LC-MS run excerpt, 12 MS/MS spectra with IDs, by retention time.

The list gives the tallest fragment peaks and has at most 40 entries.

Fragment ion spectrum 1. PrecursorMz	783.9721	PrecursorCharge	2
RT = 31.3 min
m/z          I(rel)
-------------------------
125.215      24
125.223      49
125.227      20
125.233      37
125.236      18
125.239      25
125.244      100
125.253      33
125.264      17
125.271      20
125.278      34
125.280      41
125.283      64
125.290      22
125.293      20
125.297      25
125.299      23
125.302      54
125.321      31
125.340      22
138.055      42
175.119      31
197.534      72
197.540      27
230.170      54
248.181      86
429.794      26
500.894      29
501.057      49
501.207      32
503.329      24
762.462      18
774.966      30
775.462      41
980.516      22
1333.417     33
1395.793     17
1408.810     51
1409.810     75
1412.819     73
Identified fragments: 230.170 intact tag, 775.462 p-NH3++, 175.119 y1+, 774.966 p-H2O++, 503.329 b5++, 980.516 y9+
Interpretation: [TMT6plex]-K[TMT6plex]TAVFVNSSR - 90%
Intensity explained: 13%
Observed mass: 1565.930 Da

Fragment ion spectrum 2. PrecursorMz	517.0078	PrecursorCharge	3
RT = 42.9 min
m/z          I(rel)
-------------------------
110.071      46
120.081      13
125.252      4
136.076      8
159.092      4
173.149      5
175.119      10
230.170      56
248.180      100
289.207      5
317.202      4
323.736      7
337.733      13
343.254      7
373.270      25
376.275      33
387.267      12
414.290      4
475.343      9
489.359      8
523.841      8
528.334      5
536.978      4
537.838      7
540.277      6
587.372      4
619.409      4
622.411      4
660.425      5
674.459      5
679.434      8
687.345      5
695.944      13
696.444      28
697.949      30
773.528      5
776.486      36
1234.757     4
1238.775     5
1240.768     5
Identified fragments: 230.170 intact tag, 776.486 y5+, 376.275 y1+, 120.081 imm F, 337.733 b2++, 387.267 b3++, 475.343 y2+, 679.434 y4+, 537.838 b6++, 674.459 b2+, 773.528 b3+, 289.207 a1+, 317.202 b1+, 622.411 y3+, 587.372 b7++
Interpretation: [TMT6plex]-SK[TMT6plex]VPGFVK[TMT6plex] - 99%
Intensity explained: 38%
Observed mass: 1548.002 Da

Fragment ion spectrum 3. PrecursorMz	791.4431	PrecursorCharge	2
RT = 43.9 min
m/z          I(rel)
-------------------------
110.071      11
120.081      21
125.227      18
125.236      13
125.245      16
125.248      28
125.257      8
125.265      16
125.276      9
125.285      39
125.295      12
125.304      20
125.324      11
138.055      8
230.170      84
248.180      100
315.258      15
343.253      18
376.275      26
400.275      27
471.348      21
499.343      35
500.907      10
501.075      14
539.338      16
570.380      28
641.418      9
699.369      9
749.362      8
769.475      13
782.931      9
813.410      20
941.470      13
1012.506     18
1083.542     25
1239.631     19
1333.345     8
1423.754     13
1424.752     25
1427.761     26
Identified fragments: 230.170 intact tag, 499.343 b3+, 570.380 b4+, 400.275 b2+, 376.275 y1+, 1083.542 y7+, 471.348 a3+, 813.410 y4+, 1239.631 y9+, 1012.506 y6+, 343.253 b1+, 539.338 y2+, 315.258 a1+, 941.470 y5+, 769.475 b6+, 699.369 y3+, 782.931 p-NH3++, 641.418 b5+
Interpretation: [TMT6plex]-LGVAAQNC[Carbamidomethyl]YK[TMT6plex] - 99%
Intensity explained: 48%
Observed mass: 1580.872 Da

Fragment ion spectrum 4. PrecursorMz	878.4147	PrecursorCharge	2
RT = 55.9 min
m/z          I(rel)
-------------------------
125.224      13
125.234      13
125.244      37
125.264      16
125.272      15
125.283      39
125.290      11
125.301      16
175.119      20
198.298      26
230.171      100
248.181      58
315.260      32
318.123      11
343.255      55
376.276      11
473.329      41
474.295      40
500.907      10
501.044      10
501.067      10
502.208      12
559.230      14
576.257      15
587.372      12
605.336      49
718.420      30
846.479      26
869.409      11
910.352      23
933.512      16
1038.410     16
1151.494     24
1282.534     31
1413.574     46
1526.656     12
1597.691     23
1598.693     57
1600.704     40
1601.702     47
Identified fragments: 230.171 intact tag, 343.255 b1+, 605.336 b3+, 1413.574 y12+, 474.295 b2+, 315.260 a1+, 1282.534 y11+, 718.420 b4+, 846.479 b5+, 1151.494 y10+, 910.352 y8+, 175.119 y1+, 1038.410 y9+, 933.512 b6+, 576.257 y5+, 559.230 y5-NH3+, 502.208 y4-NH3+, 318.123 y2-NH3+, 869.409 p-H2O++
Interpretation: [TMT6plex]-LMMLQSC[Carbamidomethyl]SGPSC[Carbamidomethyl]R - 99%
Intensity explained: 52%
Observed mass: 1754.815 Da

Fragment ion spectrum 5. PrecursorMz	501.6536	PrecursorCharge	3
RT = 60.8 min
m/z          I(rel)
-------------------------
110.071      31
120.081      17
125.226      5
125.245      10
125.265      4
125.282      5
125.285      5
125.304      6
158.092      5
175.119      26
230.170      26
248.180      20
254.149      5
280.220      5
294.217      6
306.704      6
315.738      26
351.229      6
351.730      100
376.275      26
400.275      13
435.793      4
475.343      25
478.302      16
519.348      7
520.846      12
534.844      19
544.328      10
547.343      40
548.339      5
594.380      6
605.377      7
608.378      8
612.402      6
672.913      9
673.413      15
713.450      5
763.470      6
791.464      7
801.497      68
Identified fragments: 351.730 b2++, 801.497 y7+, 175.119 y1+, 230.170 intact tag, 534.844 b6++, 120.081 imm F, 478.302 b5++, 608.378 b7++, 605.377 y5+, 294.217 b1++, 158.092 y1-NH3+, 254.149 internal PVG
Interpretation: [TMT6plex]-K[TMT6plex]DPVGLFLR - 99%
Intensity explained: 48%
Observed mass: 1501.939 Da

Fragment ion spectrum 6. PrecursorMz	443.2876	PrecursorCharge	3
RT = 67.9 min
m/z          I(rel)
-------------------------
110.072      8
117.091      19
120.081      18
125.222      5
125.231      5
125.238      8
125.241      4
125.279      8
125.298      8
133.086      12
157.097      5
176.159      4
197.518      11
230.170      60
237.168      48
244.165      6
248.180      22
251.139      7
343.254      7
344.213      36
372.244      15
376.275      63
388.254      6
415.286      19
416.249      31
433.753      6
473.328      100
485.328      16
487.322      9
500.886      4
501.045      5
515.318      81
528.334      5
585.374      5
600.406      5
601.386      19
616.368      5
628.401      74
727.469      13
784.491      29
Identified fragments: 473.328 y2+, 515.318 b2+, 628.401 b3+, 376.275 y1+, 230.170 intact tag, 237.168 y2++, 416.249 b1+, 784.491 b5+, 601.386 y4+, 727.469 b4+, 487.322 a2+, 388.254 a1+, 600.406 a3+, 157.097 internal VG
Interpretation: [TMT6plex]-WVLVGAPK[TMT6plex] - 99%
Intensity explained: 67%
Observed mass: 1326.841 Da

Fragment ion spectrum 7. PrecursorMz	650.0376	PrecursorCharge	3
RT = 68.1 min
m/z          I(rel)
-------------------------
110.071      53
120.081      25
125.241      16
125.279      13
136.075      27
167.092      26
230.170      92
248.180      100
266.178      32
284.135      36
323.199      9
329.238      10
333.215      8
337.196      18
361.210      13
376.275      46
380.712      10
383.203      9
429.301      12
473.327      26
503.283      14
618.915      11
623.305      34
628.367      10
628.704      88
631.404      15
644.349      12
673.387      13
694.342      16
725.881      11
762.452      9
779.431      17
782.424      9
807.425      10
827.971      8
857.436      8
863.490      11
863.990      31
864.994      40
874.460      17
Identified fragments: 230.170 intact tag, 628.704 p-CH4SO+++, 376.275 y1+, 623.305 b3+, 120.081 imm F, 779.431 a5+, 694.342 b4+, 361.210 b1+, 807.425 b5+, 333.215 a1+
Interpretation: [TMT6plex]-MFDAIM[Oxidation]NFK[TMT6plex]K[TMT6plex] - 99%
Intensity explained: 36%
Observed mass: 1947.091 Da

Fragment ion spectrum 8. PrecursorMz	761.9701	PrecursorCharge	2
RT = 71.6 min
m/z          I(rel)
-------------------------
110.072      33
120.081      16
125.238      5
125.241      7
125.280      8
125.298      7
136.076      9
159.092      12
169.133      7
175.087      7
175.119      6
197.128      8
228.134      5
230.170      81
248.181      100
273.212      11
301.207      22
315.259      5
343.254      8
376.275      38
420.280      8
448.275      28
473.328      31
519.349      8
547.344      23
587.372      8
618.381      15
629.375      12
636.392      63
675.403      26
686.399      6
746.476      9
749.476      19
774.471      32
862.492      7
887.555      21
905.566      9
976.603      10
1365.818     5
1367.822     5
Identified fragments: 230.170 intact tag, 636.392 y3+, 376.275 y1+, 774.471 b6+, 448.275 b2+, 675.403 b5+, 547.344 b3+, 301.207 b1+, 887.555 b7+, 749.476 y4+, 120.081 imm F, 618.381 b4+, 273.212 a1+, 976.603 y7+, 136.076 imm Y, 905.566 y6+, 746.476 a6+, 420.280 a2+, 519.349 a3+, 228.134 internal VAG
Interpretation: [TMT6plex]-AFVAGVLPYK[TMT6plex] - 99%
Intensity explained: 61%
Observed mass: 1521.926 Da

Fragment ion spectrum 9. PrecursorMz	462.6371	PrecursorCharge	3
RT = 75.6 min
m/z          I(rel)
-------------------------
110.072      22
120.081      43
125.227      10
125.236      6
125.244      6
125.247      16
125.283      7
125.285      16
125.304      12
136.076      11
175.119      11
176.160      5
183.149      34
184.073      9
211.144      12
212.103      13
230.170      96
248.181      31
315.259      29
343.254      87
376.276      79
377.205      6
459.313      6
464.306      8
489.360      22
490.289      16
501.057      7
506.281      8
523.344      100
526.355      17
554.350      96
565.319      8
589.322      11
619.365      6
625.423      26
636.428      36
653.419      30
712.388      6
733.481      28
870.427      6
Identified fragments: 523.344 y2+, 554.350 b3+, 230.170 intact tag, 343.254 b1+, 376.276 y1+, 120.081 imm F, 636.428 y3+, 183.149 internal PL-CO, 653.419 b4+, 315.259 a1+, 733.481 y4+, 625.423 a4+, 526.355 a3+, 212.103 internal PN, 211.144 internal PL
Interpretation: [TMT6plex]-IPNVPLFK[TMT6plex] - 99%
Intensity explained: 73%
Observed mass: 1384.889 Da

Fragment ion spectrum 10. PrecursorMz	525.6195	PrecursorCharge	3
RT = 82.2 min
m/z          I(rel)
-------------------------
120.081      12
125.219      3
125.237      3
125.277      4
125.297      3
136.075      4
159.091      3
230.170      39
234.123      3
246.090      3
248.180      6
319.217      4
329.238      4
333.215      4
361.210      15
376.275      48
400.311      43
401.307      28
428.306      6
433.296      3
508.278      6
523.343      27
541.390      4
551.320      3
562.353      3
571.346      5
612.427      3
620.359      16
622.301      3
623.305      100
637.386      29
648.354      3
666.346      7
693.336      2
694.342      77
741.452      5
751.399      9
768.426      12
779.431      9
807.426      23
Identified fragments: 623.305 b3+, 694.342 b4+, 376.275 y1+, 230.170 intact tag, 637.386 y3+, 523.343 y2+, 807.426 b5+, 620.359 y3-NH3+, 361.210 b1+, 120.081 imm F, 768.426 y4+, 751.399 y4-NH3+, 779.431 a5+, 666.346 a4+, 508.278 b2+, 333.215 a1+, 246.090 internal MN
Interpretation: [TMT6plex]-MFDAIMNFK[TMT6plex] - 99%
Intensity explained: 75%
Observed mass: 1573.837 Da

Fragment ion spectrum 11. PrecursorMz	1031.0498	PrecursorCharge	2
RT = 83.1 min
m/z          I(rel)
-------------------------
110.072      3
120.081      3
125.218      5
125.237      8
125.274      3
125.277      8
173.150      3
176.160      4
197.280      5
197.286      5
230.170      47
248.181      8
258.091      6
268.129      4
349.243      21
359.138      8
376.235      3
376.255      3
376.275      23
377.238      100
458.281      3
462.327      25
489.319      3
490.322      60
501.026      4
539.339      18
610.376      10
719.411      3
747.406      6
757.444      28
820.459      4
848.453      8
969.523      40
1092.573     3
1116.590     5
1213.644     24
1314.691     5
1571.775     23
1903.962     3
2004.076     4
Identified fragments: 377.238 b1+, 490.322 b2+, 230.170 intact tag, 969.523 y6+, 757.444 y4+, 462.327 a2+, 1213.644 y8+, 376.275 y1+, 1571.775 y11+, 349.243 a1+, 539.339 y2+, 610.376 y3+, 359.138 internal PC[Carbamidomethyl]T, 848.453 b5+, 747.406 b4+, 258.091 internal PC[Carbamidomethyl], 1314.691 y9+, 1116.590 y7+, 820.459 a5+, 1092.573 b7+, 719.411 a4+, 120.081 imm F
Interpretation: [TMT6plex]-FIPC[Carbamidomethyl]TPFPDFAYK[TMT6plex] - 99%
Intensity explained: 86%
Observed mass: 2060.085 Da

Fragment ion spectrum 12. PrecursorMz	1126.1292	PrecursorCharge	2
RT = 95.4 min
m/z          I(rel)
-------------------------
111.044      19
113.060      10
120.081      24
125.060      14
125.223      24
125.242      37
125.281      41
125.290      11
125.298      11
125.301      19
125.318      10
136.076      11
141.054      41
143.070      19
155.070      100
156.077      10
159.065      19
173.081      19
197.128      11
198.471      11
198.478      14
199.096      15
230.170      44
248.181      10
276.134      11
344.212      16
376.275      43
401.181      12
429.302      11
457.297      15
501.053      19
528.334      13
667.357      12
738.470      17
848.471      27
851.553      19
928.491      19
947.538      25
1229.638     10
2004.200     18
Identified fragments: 230.170 intact tag, 376.275 y1+, 120.081 imm F, 928.491 b6+, 344.212 b1+, 457.297 b2+, 429.302 a2+, 1229.638 b9+
Interpretation: [TMT6plex]-NIINEDVMAILFAMAK[TMT6plex] - 90%
Intensity explained: 22%
Observed mass: 2250.244 Da

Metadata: The sample originates from Gadus morhua. Recorded for this sample: material: liver. Enzymatic digestion was performed using trypsin. The fragmentation method was HCD, and the measurements were made on Q Exactive.